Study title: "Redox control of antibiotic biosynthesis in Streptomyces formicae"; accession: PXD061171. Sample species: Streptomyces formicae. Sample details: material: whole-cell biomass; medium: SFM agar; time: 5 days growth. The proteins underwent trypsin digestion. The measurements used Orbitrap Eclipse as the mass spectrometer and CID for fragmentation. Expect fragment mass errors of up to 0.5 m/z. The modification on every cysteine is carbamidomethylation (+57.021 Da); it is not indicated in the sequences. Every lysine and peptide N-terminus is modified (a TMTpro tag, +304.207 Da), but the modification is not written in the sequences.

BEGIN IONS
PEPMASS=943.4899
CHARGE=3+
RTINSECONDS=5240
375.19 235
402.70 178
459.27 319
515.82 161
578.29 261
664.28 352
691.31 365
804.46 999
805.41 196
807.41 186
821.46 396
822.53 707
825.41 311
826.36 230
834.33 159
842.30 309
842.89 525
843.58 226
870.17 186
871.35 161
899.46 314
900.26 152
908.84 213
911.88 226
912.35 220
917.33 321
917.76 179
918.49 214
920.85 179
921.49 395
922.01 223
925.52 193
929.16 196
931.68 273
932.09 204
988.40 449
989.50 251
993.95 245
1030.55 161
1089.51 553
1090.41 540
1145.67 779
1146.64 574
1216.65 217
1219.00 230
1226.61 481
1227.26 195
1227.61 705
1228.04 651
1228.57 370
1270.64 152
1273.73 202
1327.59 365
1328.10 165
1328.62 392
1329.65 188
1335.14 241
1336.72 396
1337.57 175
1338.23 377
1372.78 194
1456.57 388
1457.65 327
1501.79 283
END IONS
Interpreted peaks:
  375.19 y(3)
  402.70 b(5) 2+
  515.82 b(7) 2+
  578.29 b(3)
  664.28 y(11) 2+
  691.31 b(4)
  804.46 b(5)
  805.41 b(5) M+1
  825.41 y(7)
  842.89 y(15) 2+
  911.88 b(15)-H2O 2+
  921.49 b(15) 2+
  988.40 y(8)
  989.50 y(8) M+1
  1030.55 b(7)
  1089.51 y(9)
  1145.67 b(8)
  1146.64 b(8) M+1
  1216.65 b(9)
  1226.61 y(10)
  1227.61 b(20) 2+
  1273.73 b(10)
  1327.59 y(11)
  1328.10 b(22) 2+
  1372.78 b(11)
  1456.57 y(12)
  1457.65 y(12) M+1
  1501.79 b(12)
Peptide call: SGELLLLDAGVETHTYYTADVTR [99%]
Formula: C119[13C]7H199N29[15N]2O42
Error: -3.0 ppm
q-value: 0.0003
Protein match: Xaa-Pro aminopeptidase (KY5_3975, A0A291QC02)
Location: 297-319
Species: Streptomyces formicae